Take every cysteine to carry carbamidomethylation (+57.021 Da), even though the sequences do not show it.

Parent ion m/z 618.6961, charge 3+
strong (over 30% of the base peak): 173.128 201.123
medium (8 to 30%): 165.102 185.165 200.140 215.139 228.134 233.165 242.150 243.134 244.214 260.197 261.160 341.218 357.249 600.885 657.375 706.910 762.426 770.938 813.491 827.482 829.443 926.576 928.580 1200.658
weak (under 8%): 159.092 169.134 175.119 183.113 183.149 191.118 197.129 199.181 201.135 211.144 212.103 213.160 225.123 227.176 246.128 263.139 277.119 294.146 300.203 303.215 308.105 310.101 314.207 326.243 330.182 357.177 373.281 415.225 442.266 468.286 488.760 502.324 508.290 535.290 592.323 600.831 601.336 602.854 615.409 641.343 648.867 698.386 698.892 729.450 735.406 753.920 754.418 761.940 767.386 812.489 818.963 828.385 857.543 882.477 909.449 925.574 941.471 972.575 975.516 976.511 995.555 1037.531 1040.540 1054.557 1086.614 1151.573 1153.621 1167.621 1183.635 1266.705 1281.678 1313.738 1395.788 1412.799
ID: SIIQVLNNDKNIELLK (confident, 99%)
PTMs: none | Molecular formula: C82H144N22O26 | Error: +2.3 ppm | Intensity explained: 63% | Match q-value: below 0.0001 | Organism: Entamoeba histolytica | Neutral mass: 1853.066 Da
Assignments: {"a2": 173.128, "b2": 201.123, "IQ internal": 242.150, "y13-NH3++": 762.426, "y12++": 706.910, "y11++": 657.375, "y2": 260.197, "y14++": 827.482, "QV internal": 228.134, "QV-CO internal": 200.140, "y13++": 770.938, "y10": 1200.658, "IE-CO internal": 215.139, "IE internal": 243.134, "IQV internal": 341.218, "VL-CO internal": 185.165, "y11": 1313.738, "y3": 373.281, "y10++ isotope": 601.336, "y10++": 600.831, "II internal": 227.176, "y13-H2O++": 761.940, "IE-H2O internal": 225.123, "y7": 857.543, "VL internal": 213.160, "y9": 1086.614, "b2-H2O": 183.113, "y4": 502.324, "y6": 729.450, "II-CO internal": 199.181, "y8": 972.575, "y12": 1412.799, "b3": 314.207, "NIE internal": 357.177, "y10-NH3": 1183.635, "y11-NH3++": 648.867, "y10-NH3++": 592.323, "y12-NH3": 1395.788, "y5": 615.409, "y14-NH3++": 818.963, "b4": 442.266}

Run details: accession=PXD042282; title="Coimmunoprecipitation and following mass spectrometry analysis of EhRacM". Taxonomy: Entamoeba histolytica HM-1:IMSS. Experimental condition: strain: HM-1:IMSS; material: trophozoites; genotype: HA-EhRacM overexpression; treatment: DSP crosslinking; medium: BIS medium; extract: anti-HA co-immunoprecipitation eluate. Protease: trypsin. Which instrument? Orbitrap Fusion Lumos.